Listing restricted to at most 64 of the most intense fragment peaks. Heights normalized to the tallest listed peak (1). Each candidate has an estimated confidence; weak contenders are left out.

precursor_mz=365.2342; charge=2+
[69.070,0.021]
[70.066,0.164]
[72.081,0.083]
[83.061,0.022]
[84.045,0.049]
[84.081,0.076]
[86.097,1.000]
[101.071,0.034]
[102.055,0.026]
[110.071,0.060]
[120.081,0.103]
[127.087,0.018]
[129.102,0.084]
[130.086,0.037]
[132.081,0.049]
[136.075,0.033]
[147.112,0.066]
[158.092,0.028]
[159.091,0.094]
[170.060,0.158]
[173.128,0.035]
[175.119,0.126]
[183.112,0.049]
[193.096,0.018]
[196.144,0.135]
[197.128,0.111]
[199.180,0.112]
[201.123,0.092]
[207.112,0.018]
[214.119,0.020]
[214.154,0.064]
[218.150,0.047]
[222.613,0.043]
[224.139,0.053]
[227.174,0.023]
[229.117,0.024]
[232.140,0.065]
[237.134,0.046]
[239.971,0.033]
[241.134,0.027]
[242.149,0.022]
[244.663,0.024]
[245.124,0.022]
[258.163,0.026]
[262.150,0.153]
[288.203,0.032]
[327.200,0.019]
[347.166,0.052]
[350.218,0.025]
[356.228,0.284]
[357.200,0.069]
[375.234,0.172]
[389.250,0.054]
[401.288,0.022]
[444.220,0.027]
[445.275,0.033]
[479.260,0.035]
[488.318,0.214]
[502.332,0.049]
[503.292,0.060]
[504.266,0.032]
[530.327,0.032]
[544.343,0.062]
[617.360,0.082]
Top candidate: AIGILSR
Estimated confidence: 60%
Other contenders: none
Precursor neutral mass: 728.454 Da
Assignments: L/I immonium 86.097; y1-17 158.092; int(LS-28) 173.128; y1 175.119; int(LS-18) 183.112; int(IL-28) 199.180; int(LS) 201.123; a3 214.154; b3-18 224.139; int(IL) 227.174; b3 242.149; y4^2 244.663; y2-17 245.124; y2 262.150; parent-18^2 356.228; y3 375.234; y4 488.318

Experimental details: Species listed for the study: Homo sapiens and Mus musculus. The digesting enzyme was trypsin. Instrument of acquisition: Q Exactive.